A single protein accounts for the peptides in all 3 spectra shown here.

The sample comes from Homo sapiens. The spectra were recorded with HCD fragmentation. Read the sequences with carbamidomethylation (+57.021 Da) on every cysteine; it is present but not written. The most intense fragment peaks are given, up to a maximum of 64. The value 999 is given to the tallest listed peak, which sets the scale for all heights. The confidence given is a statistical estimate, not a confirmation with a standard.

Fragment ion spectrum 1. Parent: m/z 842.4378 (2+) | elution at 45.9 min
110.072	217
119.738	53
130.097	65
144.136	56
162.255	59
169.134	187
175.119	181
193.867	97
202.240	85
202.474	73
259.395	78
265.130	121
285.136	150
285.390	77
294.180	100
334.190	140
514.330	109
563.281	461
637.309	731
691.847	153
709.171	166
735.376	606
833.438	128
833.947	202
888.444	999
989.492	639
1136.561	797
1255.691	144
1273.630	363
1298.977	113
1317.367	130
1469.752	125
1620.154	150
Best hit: LTPVHFTPLDSSVDR 0.99
Fragment matches: {"110.072": "imm. H", "175.119": "y1", "285.136": "internal-HF", "294.180": "b3-H2O", "334.190": "internal-PVH", "563.281": "y5", "637.309": "y11++", "735.376": "y13++", "833.438": "prec-H2O++", "888.444": "y8", "989.492": "y9", "1136.561": "y10", "1273.630": "y11", "1469.752": "y13"}

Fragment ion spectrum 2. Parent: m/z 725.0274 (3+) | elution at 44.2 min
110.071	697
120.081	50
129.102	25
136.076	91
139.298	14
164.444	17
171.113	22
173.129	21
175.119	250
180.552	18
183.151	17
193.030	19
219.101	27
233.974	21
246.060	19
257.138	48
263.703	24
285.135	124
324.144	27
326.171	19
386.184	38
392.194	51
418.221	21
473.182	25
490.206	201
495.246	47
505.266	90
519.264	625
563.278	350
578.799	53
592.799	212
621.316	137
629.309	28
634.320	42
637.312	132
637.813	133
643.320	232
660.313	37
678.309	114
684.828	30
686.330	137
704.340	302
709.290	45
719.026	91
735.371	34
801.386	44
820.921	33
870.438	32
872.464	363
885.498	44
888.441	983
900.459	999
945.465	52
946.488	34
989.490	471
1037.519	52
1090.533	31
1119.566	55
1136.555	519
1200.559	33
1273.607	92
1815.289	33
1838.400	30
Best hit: RMSDLTPVHFTPLDSSVDR 0.99
Fragment matches: {"110.071": "imm. H", "120.081": "imm. F", "175.119": "y1", "257.138": "internal-HF-CO", "285.135": "internal-HF", "326.171": "internal-PLD", "386.184": "internal-HFT", "392.194": "b7-H2O++", "473.182": "b4-NH3", "490.206": "b4", "495.246": "y9++", "519.264": "b9++", "563.278": "y5", "592.799": "b10++", "634.320": "b11-H2O++", "637.312": "y11++", "637.813": "y11++ isotope", "643.320": "b11++", "678.309": "y6", "686.330": "b6-H2O", "704.340": "b6", "719.026": "prec-H2O+++", "735.371": "y13++", "801.386": "b7", "870.438": "y8-H2O", "872.464": "a8", "888.441": "y8", "900.459": "b8", "989.490": "y9", "1037.519": "b9", "1136.555": "y10", "1273.607": "y11"}

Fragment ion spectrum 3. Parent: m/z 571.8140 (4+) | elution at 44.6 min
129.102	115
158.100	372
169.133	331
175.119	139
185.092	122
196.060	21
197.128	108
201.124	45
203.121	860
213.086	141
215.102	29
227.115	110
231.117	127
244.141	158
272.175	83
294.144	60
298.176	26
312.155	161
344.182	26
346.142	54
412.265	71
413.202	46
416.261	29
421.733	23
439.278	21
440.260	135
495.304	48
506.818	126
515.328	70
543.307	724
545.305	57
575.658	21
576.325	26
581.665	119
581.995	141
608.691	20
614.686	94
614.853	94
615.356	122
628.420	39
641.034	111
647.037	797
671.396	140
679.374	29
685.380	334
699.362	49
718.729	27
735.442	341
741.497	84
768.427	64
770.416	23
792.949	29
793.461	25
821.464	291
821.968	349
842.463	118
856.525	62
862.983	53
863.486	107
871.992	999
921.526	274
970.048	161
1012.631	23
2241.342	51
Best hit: MVDPVTGDKLTDRDIIVLQR 0.99
Fragment matches: {"169.133": "internal-PV-CO", "175.119": "y1", "185.092": "internal-DP-CO", "197.128": "internal-PV", "201.124": "internal-VT", "203.121": "a2", "213.086": "internal-DP", "215.102": "internal-VD", "231.117": "b2", "298.176": "internal-PVT", "312.155": "internal-VDP", "346.142": "b3", "413.202": "internal-DPVT", "416.261": "y3", "506.818": "y8++", "515.328": "y4", "581.665": "y15+++", "581.995": "y15+++ isotope", "614.686": "y16+++", "614.853": "y10++", "615.356": "y10++ isotope", "628.420": "y5", "647.037": "y17+++", "671.396": "y11++", "685.380": "y18+++", "735.442": "y12++", "741.497": "y6", "792.949": "y13++", "821.464": "y14++", "821.968": "y14++ isotope", "856.525": "y7", "862.983": "y15-H2O++", "863.486": "y15-NH3++", "871.992": "y15++", "921.526": "y16++", "970.048": "y17++", "1012.631": "y8"}

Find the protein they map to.
Nitric oxide synthase-interacting protein (NOSIP, Q9Y314).

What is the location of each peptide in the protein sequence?
RMSDLTPVHFTPLDSSVDR (193-211), LTPVHFTPLDSSVDR (197-211), MVDPVTGDKLTDRDIIVLQR (259-278).

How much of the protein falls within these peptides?
39 of 301 amino acid residues (13%).